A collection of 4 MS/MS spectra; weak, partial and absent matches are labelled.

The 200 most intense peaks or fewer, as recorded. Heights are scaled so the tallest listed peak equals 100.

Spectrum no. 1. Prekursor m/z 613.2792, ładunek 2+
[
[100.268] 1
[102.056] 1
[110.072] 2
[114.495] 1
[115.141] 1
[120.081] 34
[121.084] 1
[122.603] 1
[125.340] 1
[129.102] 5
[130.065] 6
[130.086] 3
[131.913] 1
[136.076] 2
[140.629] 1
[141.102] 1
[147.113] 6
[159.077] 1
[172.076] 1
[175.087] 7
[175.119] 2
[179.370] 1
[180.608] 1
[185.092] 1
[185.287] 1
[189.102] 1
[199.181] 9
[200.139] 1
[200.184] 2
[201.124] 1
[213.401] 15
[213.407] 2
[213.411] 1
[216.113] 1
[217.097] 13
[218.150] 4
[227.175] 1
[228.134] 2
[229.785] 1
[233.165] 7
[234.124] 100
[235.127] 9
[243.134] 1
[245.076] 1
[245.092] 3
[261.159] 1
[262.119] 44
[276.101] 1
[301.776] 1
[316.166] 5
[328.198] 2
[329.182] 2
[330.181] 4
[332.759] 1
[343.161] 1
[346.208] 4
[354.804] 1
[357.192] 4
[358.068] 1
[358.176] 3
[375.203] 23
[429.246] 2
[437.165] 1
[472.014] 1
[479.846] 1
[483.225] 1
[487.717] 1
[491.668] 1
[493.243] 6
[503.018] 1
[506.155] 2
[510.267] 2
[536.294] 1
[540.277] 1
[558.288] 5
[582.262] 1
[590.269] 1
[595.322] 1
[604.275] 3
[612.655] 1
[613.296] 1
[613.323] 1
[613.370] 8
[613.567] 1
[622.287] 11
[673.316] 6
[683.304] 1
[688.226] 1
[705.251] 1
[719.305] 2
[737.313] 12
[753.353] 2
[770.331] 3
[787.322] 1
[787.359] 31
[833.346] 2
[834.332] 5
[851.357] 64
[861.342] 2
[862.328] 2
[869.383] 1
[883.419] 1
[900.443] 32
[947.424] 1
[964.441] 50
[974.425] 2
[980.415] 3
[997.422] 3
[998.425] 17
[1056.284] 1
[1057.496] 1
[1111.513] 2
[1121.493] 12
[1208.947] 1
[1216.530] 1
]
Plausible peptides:
#1 NFINDEM(ox)QAK, probability 0.99
Assignments:
234.124: a2
851.357: y7
964.441: y8
262.119: b2
120.081: Imm-F
900.443: y8-CH4SO
787.359: y7-CH4SO
375.203: b3
737.313: y6
622.287: y5
235.127: a2+i
233.165: int FI-CO
493.243: y4
673.316: y6-CH4SO
147.113: y1
129.102: y1-H2O
834.332: y7-NH3
558.288: y5-CH4SO
218.150: y2
346.208: y3
357.192: b3-H2O
245.092: b2-NH3
604.275: b5
130.086: y1-NH3
358.176: b3-NH3
833.346: y7-H2O
228.134: int IN
329.182: y3-NH3
429.246: y4-CH4SO
506.155: int NDEM(ox)
328.198: y3-H2O
719.305: y6-H2O
1111.513: y9
261.159: int FI
121.084: Imm-F+i
102.056: Imm-E
343.161: int IND
276.101: int M(ox)Q
245.076: int DE
200.139: y2-H2O
201.124: y2-NH3

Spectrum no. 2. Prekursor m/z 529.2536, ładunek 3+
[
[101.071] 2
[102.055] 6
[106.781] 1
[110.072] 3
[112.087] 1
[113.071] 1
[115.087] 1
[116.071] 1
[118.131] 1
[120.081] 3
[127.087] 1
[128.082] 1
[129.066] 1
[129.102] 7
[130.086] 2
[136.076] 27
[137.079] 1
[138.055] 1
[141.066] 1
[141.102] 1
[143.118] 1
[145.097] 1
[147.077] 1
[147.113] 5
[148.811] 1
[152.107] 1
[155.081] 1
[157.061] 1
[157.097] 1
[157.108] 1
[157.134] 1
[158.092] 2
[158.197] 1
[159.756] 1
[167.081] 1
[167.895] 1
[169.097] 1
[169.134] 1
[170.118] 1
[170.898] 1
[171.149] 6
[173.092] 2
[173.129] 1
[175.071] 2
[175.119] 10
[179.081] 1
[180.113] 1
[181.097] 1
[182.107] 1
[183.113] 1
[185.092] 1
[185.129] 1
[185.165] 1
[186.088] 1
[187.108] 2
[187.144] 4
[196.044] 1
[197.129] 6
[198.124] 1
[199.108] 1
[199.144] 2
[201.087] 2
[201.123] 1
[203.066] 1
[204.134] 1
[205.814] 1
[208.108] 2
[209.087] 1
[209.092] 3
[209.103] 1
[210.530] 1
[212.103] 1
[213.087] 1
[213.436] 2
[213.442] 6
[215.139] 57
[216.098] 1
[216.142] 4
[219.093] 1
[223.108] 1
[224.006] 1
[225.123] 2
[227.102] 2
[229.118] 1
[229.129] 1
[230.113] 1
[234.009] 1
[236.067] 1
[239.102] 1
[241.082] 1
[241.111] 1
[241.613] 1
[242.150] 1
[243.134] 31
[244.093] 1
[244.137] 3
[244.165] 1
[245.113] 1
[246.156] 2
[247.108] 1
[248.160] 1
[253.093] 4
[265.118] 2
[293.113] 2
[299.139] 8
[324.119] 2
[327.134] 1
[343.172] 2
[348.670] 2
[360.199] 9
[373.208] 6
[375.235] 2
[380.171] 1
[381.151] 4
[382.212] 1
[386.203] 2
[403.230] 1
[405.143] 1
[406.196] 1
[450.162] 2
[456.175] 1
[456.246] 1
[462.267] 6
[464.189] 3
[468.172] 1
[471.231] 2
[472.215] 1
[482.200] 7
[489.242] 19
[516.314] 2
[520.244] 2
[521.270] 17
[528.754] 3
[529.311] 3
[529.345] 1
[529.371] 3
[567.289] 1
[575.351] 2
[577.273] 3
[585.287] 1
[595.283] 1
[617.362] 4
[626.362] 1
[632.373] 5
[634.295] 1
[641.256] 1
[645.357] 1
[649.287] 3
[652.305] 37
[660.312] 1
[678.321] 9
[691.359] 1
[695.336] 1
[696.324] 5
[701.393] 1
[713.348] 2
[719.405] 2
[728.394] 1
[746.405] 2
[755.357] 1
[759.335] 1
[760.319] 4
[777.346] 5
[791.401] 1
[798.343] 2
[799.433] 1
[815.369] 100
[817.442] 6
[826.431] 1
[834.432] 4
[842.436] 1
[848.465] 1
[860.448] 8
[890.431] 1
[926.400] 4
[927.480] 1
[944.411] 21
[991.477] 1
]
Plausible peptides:
#1 DHQTITIQEM(ox)PEK, probability 0.90
Assignments:
678.321: b6-H2O
129.102: y1-H2O
482.200: b4
373.208: y3
102.055: Imm-E
147.113: y1
777.346: y6
253.093: b2
381.151: b3
760.319: y6-NH3
110.072: Imm-H
577.273: b5-H2O
649.287: y5
464.189: b4-H2O
101.071: Imm-Q
348.670: b6²⁺
713.348: y6-CH4SO
520.244: y4
187.108: y3²⁺
130.086: y1-NH3
380.171: y6-H2O²⁺
890.431: y7
567.289: a5
595.283: b5
826.431: y7-CH4SO
456.246: y4-CH4SO
791.401: b7-H2O
585.287: y5-CH4SO
759.335: y6-H2O
927.480: y8-CH4SO
991.477: y8

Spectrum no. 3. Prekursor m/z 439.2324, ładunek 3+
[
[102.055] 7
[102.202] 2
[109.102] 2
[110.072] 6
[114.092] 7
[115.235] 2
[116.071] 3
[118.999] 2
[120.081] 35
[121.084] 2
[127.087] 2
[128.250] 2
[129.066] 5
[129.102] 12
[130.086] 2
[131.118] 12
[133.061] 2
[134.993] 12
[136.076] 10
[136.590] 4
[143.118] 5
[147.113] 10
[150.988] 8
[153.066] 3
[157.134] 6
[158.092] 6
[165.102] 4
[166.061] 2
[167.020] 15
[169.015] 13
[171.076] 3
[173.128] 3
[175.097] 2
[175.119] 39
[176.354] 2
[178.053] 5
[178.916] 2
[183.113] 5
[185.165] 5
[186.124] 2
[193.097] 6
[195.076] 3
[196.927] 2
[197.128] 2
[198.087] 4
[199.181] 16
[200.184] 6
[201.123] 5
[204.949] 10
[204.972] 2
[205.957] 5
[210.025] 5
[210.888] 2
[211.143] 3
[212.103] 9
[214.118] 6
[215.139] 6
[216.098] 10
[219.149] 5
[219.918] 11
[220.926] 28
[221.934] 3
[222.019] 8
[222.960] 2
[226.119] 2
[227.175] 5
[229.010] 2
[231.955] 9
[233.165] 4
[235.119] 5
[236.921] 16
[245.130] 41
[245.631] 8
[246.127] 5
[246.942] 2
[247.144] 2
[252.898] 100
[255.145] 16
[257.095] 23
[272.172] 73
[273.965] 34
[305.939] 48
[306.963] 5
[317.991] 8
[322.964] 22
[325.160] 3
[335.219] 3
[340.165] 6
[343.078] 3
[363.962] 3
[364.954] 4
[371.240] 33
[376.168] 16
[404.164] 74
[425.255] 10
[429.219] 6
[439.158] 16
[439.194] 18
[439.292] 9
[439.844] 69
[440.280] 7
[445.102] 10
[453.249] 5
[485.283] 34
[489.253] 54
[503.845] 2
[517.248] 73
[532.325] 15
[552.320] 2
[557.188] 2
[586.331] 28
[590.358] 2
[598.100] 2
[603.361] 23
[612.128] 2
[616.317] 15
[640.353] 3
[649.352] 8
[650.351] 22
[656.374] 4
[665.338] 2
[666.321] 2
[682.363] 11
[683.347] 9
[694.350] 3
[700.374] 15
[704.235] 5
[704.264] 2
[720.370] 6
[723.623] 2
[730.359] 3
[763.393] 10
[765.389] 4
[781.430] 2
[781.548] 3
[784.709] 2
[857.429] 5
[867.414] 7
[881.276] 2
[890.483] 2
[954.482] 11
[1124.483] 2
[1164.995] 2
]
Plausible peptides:
#1 QITIC(cam)NQSPVR, probability 0.55
#2 QITIC(cam)NQSVPR, probability 0.30
Assignments, assuming the first:
175.119: y1
371.240: y3
586.331: y5
616.317: b5
700.374: y6
682.363: y6-H2O
683.347: y6-NH3
158.092: y1-NH3
730.359: b6
186.124: y3²⁺

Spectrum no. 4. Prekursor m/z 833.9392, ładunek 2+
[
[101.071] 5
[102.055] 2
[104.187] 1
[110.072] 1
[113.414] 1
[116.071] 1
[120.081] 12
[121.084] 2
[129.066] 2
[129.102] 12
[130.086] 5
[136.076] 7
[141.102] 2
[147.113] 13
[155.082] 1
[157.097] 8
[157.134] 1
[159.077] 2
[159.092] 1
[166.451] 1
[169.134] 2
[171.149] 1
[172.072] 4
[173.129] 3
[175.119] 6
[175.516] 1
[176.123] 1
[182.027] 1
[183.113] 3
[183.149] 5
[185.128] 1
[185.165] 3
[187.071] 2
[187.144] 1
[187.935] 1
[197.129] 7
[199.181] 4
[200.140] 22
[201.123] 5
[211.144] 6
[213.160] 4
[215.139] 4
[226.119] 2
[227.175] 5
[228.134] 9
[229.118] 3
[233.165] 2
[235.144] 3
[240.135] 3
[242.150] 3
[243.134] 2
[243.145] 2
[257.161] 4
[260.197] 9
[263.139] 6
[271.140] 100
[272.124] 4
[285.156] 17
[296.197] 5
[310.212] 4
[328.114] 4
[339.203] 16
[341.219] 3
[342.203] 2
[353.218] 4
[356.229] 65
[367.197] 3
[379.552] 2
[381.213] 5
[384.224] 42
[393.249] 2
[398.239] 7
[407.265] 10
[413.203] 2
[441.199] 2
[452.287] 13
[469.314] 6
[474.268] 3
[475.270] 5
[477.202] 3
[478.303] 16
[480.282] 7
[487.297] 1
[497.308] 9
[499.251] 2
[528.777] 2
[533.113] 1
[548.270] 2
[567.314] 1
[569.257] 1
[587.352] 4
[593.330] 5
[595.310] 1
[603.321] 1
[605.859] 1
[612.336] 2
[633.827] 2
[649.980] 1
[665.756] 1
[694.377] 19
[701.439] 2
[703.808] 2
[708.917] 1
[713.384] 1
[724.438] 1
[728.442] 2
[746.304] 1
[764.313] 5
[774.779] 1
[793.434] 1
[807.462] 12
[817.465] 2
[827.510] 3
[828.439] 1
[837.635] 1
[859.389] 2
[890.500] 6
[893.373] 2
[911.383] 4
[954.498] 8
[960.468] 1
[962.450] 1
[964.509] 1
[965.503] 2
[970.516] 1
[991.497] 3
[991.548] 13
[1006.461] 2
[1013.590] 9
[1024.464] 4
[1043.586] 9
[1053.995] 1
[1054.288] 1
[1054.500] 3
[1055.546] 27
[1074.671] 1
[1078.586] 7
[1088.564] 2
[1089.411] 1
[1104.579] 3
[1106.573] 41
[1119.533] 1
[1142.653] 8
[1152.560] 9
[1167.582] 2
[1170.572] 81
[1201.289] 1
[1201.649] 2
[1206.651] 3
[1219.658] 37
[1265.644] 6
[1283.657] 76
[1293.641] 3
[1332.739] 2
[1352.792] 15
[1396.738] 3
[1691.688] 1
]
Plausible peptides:
#1 VGNIIDTM(ox)ITDAFLK, probability 0.99
Assignments:
271.140: b3
1170.572: y10
1283.657: y11
356.229: a4
384.224: b4
1106.573: y10-CH4SO
1219.658: y11-CH4SO
1055.546: y9
200.140: int NI-CO
694.377: y6
285.156: int GNI
478.303: y4
991.548: y9-CH4SO
147.113: y1
120.081: Imm-F
807.462: y7
129.102: a2
407.265: y3
260.197: y2
228.134: int NI
497.308: b5
1152.560: y10-H2O
954.498: y8
157.097: b2
197.129: int IT-H2O
398.239: int GNII
480.282: b5-NH3
1265.644: y11-H2O
890.500: y8-CH4SO
469.314: a5
130.086: y1-NH3
227.175: int II
593.330: y5
201.123: int ID-CO
199.181: int II-CO
172.072: int GN
215.139: int IT
1396.738: y12
229.118: int ID
477.202: int IDTM(ox)
341.219: int NII
367.197: b4-NH3
121.084: Imm-F+i
342.203: int IID
612.336: b6
243.145: a3
187.071: int DA
159.077: int DA-CO
1332.739: y12-CH4SO
595.310: b6-NH3
713.384: b7
187.144: int IT-CO

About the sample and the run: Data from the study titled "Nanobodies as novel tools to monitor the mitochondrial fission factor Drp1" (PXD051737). The biological source of the sample is Homo sapiens. Proteins were cut into peptides with trypsin. The data come from Q Exactive HF. Note that fragments of known charge are reported as if singly charged.